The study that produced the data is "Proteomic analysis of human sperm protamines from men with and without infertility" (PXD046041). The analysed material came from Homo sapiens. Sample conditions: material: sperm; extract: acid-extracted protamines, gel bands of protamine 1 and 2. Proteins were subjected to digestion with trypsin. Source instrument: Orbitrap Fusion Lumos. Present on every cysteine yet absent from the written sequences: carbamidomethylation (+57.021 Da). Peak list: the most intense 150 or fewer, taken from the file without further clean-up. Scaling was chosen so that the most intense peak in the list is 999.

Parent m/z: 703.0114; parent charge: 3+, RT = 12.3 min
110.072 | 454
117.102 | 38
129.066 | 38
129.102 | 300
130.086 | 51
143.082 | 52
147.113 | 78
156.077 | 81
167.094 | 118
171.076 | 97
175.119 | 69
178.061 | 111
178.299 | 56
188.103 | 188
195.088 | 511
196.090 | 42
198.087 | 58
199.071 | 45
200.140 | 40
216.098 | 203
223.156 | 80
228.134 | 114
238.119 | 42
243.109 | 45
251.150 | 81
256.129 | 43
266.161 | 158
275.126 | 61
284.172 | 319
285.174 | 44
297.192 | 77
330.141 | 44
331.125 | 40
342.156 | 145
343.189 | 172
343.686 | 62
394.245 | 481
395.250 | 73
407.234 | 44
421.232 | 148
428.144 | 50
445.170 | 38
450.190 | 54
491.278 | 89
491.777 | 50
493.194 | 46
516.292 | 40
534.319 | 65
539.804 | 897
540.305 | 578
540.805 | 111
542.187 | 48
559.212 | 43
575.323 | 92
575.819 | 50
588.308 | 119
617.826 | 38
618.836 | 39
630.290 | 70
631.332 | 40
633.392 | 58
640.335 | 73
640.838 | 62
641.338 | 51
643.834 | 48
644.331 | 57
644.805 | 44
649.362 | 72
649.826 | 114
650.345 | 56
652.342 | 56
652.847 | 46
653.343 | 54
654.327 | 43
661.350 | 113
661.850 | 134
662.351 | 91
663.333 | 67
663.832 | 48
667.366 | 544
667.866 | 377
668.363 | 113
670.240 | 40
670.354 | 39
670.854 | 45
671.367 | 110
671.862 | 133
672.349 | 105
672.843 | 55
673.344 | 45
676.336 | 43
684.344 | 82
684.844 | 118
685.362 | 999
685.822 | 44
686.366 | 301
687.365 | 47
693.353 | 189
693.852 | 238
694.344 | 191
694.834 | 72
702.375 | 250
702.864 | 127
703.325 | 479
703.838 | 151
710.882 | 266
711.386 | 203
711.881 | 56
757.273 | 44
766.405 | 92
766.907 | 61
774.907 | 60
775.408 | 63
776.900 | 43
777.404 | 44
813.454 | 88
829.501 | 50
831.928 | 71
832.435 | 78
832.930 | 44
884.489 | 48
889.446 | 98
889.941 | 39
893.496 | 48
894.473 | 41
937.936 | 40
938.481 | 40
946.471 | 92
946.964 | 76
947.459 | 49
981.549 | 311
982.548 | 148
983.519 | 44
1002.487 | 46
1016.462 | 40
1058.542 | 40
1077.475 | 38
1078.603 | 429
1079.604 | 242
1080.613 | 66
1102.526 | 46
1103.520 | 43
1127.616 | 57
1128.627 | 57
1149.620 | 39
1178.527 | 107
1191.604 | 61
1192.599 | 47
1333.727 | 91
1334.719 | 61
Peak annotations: 175.119 is y1 +R | 588.308 is y5 | 685.362 is y6 +P | 343.189 is y6^2 | 813.454 is y7 +K | 407.234 is y7^2 | 884.489 is y8 +A | 981.549 is y9 +P | 491.278 is y9^2 | 1078.603 is y10 +P | 539.804 is y10^2 | 575.323 is y11^2 +A | 618.836 is y12^2 +S | 1333.727 is y13 +P | 667.366 is y13^2 | 710.882 is y14^2 +S | 774.907 is y15^2 +Q | 831.928 is y16^2 +N | 889.446 is y17^2 +N(deam) | 946.471 is y18^2 +N | 216.098 is b2 +NT | 330.141 is b3 +N | 445.170 is b4 +N(deam) | 559.212 is b5 +N | 766.405 is y15-NH3^2 | 198.087 is b2-H2O | 199.071 is b2-NH3 | 428.144 is b4-NH3 | 542.187 is b5-NH3 | 670.240 is b6-NH3 | 757.273 is b7-NH3 | 188.103 is a2 | 200.140 is internal AK | 238.119 is internal PSA-H2O | 243.109 is internal NQ | 256.129 is internal PSA | 297.192 is internal PAK | 331.125 is internal TNN(deam) | 394.245 is internal PPAK | 395.250 is internal PPAK isotope | 491.777 is y9^2 isotope | 540.305 is y10^2 isotope | 540.805 is y10^2 2nd isotope | 575.819 is y11^2 isotope | 667.866 is y13^2 isotope | 668.363 is y13^2 2nd isotope | 686.366 is y6 isotope | 687.365 is y6 2nd isotope | 711.386 is y14^2 isotope | 711.881 is y14^2 2nd isotope | 766.907 is y15-NH3^2 isotope | 775.408 is y15^2 isotope | 832.435 is y16^2 isotope | 832.930 is y16^2 2nd isotope | 889.941 is y17^2 isotope | 946.964 is y18^2 isotope | 947.459 is y18^2 2nd isotope | 982.548 is y9 isotope | 1079.604 is y10 isotope | 1080.613 is y10 2nd isotope | 1334.719 is y13 isotope
Potential peptides:
  NTNN(deam)NQSPSAPPAKPPSTQR - 75%
  NTN(deam)NNQSPSAPPAKPPSTQR - 15%
The fragments leave the site open.
Protein: A-kinase anchor protein 4 (AKAP4, Q5JQC9)
Position in protein: 184-203
Protein's organism: Homo sapiens
Neutral mass: 2106.012 Da